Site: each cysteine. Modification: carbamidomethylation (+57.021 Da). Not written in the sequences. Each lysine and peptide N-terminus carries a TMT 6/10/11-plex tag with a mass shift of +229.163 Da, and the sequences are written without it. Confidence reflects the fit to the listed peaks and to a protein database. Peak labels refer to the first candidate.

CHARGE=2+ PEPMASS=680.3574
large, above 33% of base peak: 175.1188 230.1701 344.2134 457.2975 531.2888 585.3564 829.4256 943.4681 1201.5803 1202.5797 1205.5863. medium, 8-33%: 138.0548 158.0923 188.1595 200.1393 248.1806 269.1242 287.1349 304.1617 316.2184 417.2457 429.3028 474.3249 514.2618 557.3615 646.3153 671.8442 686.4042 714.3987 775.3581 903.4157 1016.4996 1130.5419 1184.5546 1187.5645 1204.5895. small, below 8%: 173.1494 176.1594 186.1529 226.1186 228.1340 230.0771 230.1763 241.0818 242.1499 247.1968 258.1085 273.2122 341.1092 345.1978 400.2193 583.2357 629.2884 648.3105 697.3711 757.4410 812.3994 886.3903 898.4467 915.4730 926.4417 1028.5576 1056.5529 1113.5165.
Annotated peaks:
m/z 175.1188: y1 +R
m/z 304.1617: y2 +E
m/z 417.2457: y3 +L
m/z 531.2888: y4 +N
m/z 646.3153: y5 +D
m/z 775.3581: y6 +E
m/z 903.4157: y7 +Q
m/z 1016.4996: y8 +L
m/z 344.2134: b1 +N
m/z 457.2975: b2 +L
m/z 585.3564: b3 +Q
m/z 714.3987: b4 +E
m/z 829.4256: b5 +D
m/z 943.4681: b6 +N
m/z 1056.5529: b7 +L
m/z 158.0923: y1-NH3
m/z 287.1349: y2-NH3
m/z 400.2193: y3-NH3
m/z 514.2618: y4-NH3
m/z 629.2884: y5-NH3
m/z 886.3903: y7-NH3
m/z 697.3711: b4-NH3
m/z 812.3994: b5-NH3
m/z 926.4417: b6-NH3
m/z 316.2184: a1
m/z 429.3028: a2
m/z 557.3615: a3
m/z 686.4042: a4
m/z 915.4730: a6
m/z 1028.5576: a7
m/z 671.8442: parent-NH3^2
m/z 200.1393: NL-CO internal
m/z 228.1340: NL internal
m/z 230.0771: DN internal
m/z 242.1499: LQ internal
m/z 258.1085: QE internal
m/z 230.1701: tag ion
Plausible peptides: {"NLQEDNLER": "secure"}
Modifications: only the fixed ones | Monoisotopic mass: 1358.6993 Da | Precursor error: +0.7 ppm | Cleavages seen: 8 of 8 | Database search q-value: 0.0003 | Observed mass: 1358.700 Da | Residues the ladder does not order: none

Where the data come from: Species sampled: Rattus norvegicus. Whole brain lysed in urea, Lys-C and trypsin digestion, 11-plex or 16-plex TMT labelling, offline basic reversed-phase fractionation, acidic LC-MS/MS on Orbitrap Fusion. Recorded for this sample: material: whole brain. Peptides were generated by digestion with trypsin. Precursors were fragmented using HCD; instrument: Orbitrap Fusion.